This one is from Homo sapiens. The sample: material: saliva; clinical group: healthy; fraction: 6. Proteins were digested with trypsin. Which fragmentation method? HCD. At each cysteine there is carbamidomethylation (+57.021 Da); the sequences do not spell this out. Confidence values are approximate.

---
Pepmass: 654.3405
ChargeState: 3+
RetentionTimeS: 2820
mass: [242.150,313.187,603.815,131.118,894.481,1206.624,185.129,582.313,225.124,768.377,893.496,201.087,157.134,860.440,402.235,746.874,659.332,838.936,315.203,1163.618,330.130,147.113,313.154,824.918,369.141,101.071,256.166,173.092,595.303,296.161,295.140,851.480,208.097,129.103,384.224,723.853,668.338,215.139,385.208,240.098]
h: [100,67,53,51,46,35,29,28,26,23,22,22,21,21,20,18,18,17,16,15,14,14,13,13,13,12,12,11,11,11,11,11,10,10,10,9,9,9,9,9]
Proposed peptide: LQALAEEPSQ[+0.9840]PHTRSPAK, 98%
Elemental formula: C84H137N25O29
Theoretical neutral mass: 1960.0014 Da
Precursor error: -0.9 ppm
Cleavages seen: 9 of 17
Protein's organism: Homo sapiens
Order not shown by the fragments: L1-Q2, A5-E6, P8-Q10, P11-R14, P16-A17
Fragment ions:
  101.071 imm. Q
  129.103 y1-H2O
  147.113 y1
  157.134 int. AL-CO
  173.092 int. AE-CO
  185.129 int. AL
  201.087 int. AE
  225.124 b2-NH3
  242.150 b2
  256.166 int. ALA
  296.161 b3-NH3
  313.187 b3
  315.203 y3
  330.130 int. AEE
  384.224 y4-H2O
  385.208 y4-NH3
  402.235 y4
  595.303 y11-NH3²⁺
  603.815 y11²⁺
  659.332 y12-H2O²⁺
  668.338 y12²⁺
  723.853 y13-H2O²⁺
  768.377 y14²⁺
  824.918 y15²⁺
  860.440 y16²⁺
  893.496 y8
  1206.624 y11